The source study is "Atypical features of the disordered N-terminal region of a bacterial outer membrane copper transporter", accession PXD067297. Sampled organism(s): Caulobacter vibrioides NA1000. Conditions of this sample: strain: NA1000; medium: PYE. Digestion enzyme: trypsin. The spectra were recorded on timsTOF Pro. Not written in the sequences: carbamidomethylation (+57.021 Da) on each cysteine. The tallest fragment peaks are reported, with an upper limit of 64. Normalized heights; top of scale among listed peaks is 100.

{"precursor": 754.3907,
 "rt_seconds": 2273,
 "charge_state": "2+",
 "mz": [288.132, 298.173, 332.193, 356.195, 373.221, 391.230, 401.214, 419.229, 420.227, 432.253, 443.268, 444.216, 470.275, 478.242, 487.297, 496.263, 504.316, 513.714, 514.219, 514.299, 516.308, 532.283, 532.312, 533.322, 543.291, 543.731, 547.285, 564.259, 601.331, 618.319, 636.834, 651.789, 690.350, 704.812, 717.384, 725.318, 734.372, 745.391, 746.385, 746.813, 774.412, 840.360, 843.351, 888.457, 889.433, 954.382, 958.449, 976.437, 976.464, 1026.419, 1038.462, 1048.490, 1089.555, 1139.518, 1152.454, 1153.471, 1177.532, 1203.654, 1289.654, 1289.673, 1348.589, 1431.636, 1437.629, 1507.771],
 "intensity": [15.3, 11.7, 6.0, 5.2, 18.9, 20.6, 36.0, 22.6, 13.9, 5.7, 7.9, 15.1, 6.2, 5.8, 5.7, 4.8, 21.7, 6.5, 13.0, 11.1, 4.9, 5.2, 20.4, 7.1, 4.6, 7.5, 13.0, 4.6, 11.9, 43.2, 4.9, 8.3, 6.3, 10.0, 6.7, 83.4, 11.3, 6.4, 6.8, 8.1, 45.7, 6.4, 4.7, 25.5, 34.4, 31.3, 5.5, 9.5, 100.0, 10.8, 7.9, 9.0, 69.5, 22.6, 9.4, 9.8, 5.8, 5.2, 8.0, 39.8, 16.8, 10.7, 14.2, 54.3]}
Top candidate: FASIISDGVADGSIR
Probability: 0.99
Theoretical neutral mass: 1506.7678 Da
Mass error: -0.6 ppm
Source protein: TetR-family transcriptional regulator (CCNA_03296, A0A0H3CCR9)
Organism: Caulobacter vibrioides
Order taken from the database: F1-A2, S3-I4, G12-R15
Assigned peaks:
m/z 288.13: b3-H2O+
m/z 391.23: a4+
m/z 401.21: b4-H2O+
m/z 419.23: b4+
m/z 432.25: y4+
m/z 504.32: a5+
m/z 514.30: b5-H2O+
m/z 532.31: b5+
m/z 547.29: y5+
m/z 601.33: b6-H2O+
m/z 618.32: y6+
m/z 636.83: y13-NH3++
m/z 717.38: y7+
m/z 734.37: b7+
m/z 745.39: precursor-H2O++
m/z 774.41: y8+
m/z 889.43: y9+
m/z 958.45: y10-H2O+
m/z 976.46: y10+
m/z 1089.56: y11+
m/z 1289.67: y13+
m/z 1507.77: precursor+